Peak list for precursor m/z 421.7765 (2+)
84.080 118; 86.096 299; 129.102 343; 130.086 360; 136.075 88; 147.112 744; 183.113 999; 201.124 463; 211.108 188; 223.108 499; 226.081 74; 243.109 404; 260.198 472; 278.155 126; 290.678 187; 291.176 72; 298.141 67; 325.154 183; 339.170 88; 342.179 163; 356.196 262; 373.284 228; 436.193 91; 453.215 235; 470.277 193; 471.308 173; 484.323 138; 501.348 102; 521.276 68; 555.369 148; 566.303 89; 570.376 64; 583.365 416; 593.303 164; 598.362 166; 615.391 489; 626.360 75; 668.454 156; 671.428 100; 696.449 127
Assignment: RLEALIK - 0.45 or KVNQLLK - 0.15
Peak annotations for the leading candidate: [(147.112, "y(1)"), (260.198, "y(2)"), (583.365, "b(5)"), (130.086, "y(1)-NH3"), (129.102, "y(1)-H2O"), (86.096, "imm L/I"), (373.284, "y(3)"), (470.277, "b(4)"), (668.454, "y(6)-H2O"), (555.369, "a(5)"), (696.449, "b(6)")]

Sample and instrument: Recorded for this sample: organism: Saccharomyces cerevisiae. The protein sample was treated with trypsin for digestion. These are HCD spectra.